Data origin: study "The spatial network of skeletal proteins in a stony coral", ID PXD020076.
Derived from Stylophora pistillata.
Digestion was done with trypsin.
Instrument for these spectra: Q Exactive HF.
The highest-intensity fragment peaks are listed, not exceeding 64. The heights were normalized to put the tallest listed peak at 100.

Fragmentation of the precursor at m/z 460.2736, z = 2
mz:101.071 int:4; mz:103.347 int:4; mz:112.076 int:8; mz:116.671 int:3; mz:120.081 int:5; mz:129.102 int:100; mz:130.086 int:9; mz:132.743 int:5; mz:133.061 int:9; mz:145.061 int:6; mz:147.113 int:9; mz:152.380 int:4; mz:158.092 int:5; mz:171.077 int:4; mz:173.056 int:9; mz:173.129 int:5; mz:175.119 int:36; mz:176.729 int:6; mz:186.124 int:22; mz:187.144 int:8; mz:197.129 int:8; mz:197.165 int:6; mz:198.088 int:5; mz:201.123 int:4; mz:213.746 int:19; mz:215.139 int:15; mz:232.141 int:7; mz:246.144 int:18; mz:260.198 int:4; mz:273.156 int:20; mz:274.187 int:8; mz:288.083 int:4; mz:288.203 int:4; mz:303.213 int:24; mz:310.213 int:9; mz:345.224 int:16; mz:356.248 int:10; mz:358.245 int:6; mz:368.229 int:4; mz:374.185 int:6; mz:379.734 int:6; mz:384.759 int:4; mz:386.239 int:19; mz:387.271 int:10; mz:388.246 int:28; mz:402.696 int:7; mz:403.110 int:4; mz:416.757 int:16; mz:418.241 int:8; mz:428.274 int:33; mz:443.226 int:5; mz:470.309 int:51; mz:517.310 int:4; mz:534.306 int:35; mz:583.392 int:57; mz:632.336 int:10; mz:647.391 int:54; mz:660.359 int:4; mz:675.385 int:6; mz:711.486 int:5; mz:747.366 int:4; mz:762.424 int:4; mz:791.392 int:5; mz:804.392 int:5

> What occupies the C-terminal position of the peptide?
R, that is, arginine.

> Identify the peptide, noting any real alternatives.
SGKIM[Oxidation]IVR
How sure: 0.99

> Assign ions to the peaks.
145.06 b2, 158.09 y1-NH3, 175.12 y1, 273.16 b3, 274.19 y2, 356.25 y6-CH4SO++, 358.25 a4, 368.23 b4-H2O, 379.73 y6-NH3++, 384.76 y7-CH4SO++, 386.24 b4, 387.27 y3, 388.25 y6++, 416.76 y7++, 428.27 p-CH4SO++, 470.31 y4-CH4SO, 534.31 y4, 583.39 y5-CH4SO, 647.39 y5, 711.49 y6-CH4SO

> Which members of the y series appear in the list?
y1, y2, y3, y4, y5, y6 and y7.

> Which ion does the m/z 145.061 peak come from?
m/z 145.061 is assigned as b2, that is, the first 2 residues (SG), charge 1+.

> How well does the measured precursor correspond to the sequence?
A theoretical m/z of 460.2733 puts the error at +0.6 ppm.

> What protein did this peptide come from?
Uncharacterized protein (AWC38_SpisGene4534, A0A2B4SQ90), residues 51 to 58 (shared; other genes: 1).